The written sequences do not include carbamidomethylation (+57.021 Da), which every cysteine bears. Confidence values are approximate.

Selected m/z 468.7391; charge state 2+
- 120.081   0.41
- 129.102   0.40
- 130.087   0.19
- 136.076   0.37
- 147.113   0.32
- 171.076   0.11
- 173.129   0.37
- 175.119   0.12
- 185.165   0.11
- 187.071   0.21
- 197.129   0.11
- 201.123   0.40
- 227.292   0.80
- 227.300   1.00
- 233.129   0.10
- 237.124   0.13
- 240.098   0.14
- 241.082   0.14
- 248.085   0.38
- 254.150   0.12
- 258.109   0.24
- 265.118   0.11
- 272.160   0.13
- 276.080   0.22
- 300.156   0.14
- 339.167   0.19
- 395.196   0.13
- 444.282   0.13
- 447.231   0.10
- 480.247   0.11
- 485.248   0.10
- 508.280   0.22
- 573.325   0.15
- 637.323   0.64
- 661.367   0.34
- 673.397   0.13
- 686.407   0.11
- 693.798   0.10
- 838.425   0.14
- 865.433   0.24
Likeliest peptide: AN[Deamidated]LEIM[Oxidation]TK (99%)
PTMs: deamidation on N2 and oxidation on M6; Intensity explained: 31%; Cleavages seen: 6 of 7; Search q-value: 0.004; Measured neutral mass: 935.464 Da; Order not fixed by the main ion series: M6-T7
Matched peaks:
129.102 y1-H2O
130.087 y1-NH3
147.113 y1
187.071 b2
272.160 a3
300.156 b3
395.196 y3
444.282 y4-CH4SO
508.280 y4
573.325 y5-CH4SO
637.323 y5
686.407 y6-CH4SO
865.433 y7

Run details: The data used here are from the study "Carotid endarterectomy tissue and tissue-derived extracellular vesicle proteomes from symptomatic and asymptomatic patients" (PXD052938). Sample species: Homo sapiens. Enzymatic digestion was performed using trypsin. Run on Orbitrap Exploris 480, fragmented with HCD.